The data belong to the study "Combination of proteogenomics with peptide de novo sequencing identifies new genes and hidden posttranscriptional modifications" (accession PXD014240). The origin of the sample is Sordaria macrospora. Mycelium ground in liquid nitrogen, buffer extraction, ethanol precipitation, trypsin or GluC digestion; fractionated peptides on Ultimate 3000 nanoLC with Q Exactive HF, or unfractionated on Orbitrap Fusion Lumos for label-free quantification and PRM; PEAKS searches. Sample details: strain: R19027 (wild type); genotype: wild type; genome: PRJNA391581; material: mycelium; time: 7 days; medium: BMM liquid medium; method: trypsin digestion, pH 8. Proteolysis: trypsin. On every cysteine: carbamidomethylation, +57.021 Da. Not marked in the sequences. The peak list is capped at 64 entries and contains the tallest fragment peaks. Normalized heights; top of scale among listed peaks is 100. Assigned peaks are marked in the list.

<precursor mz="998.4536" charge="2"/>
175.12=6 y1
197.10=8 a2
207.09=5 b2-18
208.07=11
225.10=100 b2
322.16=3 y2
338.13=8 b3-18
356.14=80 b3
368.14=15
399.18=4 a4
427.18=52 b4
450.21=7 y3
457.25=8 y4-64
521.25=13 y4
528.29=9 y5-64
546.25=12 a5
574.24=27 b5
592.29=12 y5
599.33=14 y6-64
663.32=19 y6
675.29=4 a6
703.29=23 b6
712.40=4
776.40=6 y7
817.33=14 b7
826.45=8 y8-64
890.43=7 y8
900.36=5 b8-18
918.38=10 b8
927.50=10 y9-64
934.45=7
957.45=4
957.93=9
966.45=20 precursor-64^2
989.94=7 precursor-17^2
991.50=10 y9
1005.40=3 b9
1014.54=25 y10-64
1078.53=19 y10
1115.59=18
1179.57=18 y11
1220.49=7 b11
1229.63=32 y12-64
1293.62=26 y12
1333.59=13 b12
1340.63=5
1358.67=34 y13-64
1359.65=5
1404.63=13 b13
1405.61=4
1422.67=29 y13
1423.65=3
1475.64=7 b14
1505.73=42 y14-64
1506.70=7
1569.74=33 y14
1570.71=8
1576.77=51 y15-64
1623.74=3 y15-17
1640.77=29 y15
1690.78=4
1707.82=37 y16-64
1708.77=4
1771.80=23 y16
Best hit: SHMAFENTSTNIAAAQM(ox)R
Posterior probability: 99%
Error: -0.6 ppm | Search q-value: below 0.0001 | From protein: UTP--glucose-1-phosphate uridylyltransferase (SMACR_04810, A0A8S8ZWD4) | Organism: Sordaria macrospora | Order not fixed by the main ion series: S1-H2